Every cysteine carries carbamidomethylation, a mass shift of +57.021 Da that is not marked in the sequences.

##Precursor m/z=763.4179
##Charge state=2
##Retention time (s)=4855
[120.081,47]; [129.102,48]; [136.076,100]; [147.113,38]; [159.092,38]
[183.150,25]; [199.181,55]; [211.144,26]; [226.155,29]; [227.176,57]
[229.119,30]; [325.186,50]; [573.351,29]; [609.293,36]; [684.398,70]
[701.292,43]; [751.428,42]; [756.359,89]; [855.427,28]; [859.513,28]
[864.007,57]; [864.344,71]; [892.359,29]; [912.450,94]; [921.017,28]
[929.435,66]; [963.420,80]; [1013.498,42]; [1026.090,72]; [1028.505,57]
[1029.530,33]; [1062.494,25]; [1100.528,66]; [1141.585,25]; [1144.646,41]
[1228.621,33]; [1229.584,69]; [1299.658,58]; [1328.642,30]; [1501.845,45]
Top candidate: ILASLVTQFDSGFK [probable]
PTMs: none; Calculated monoisotopic mass: 1524.8188 Da; Mass error: +1.6 ppm; Share of listed intensity explained: 25%; Bond coverage: 6 of 13; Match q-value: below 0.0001; Protein match: Symplekin (Sympk, Q80X82)
Peak assignments: 929.435 [y8]; 1299.658 [y12]; 227.176 [b2]; 1028.505 [y9]; 199.181 [a2]; 129.102 [y1-H2O]; 120.081 [imm. F]; 147.113 [y1]; 1228.621 [y11]; 1141.585 [y10]
Likely interfering peptide: WGEAGAEYVVESTGVFTTMEK, 3+, precursor 764.36. Ions: 609.293 [y5]; 701.292 [b7]; 756.359 [y6]; 855.427 [y7]; 912.450 [y8]; 963.420 [b9]; 1013.498 [y9]; 1062.494 [b10]; 1100.528 [y10]; 1328.642 [y12]

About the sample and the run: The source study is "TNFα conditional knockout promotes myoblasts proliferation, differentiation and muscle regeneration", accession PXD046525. Organism(s): Mus musculus. Sample details: material: primary myoblasts; genotype: floxed control (Tnf flox); time: 2 days differentiation; extract: nuclear protein fraction. Enzymatic digestion was performed using trypsin. Setup: Orbitrap Exploris 480, HCD.